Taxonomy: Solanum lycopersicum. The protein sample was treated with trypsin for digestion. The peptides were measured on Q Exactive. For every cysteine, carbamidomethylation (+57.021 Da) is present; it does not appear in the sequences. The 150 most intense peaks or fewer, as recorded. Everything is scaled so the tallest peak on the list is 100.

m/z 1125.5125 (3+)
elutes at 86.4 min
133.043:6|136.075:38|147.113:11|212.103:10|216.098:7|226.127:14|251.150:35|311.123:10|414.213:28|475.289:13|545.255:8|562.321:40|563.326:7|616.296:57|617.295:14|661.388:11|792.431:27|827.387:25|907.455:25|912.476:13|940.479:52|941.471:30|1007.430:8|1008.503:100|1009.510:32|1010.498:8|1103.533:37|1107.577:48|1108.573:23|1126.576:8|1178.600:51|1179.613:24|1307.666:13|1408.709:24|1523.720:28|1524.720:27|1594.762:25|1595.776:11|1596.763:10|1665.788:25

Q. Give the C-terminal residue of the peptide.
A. The residue is lysine (K).

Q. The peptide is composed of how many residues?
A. It contains 31 residues.

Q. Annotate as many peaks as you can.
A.
147.113	y1 +K
475.289	y4 +SQL
562.321	y5 +S
661.388	y6 +V
792.431	y7 +M
907.455	y8 +D
1008.503	y9 +T
1107.577	y10 +V
1178.600	y11 +A
1307.666	y12 +E
1408.709	y13 +T
1523.720	y14 +D
1594.762	y15 +A
1665.788	y16 +A
251.150	b2 +IH
414.213	b3 +Y
545.255	b4 +M
616.296	b5 +A
827.387	b7 +PN
940.479	b8 +I
1103.533	b9 +Y
912.476	a8
212.103	int PN
216.098	int SQ
133.043	immonium C(cam)
136.075	immonium Y
563.326	y5 isotope
617.295	b5 isotope
1009.510	y9 isotope
1108.573	y10 isotope
1179.613	y11 isotope
1524.720	y14 isotope
1595.776	y15 isotope

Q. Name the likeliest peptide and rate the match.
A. IHYMAPNIYCCGAGTAADTEAVTDMVSSQLK
Posterior probability: 0.99

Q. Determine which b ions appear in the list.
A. b2, b3, b4, b5, b7, b8 and b9.

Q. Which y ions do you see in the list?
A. y1, y4, y5, y6, y7, y8, y9, y10, y11, y12, y13, y14, y15 and y16.

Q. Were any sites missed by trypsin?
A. None present.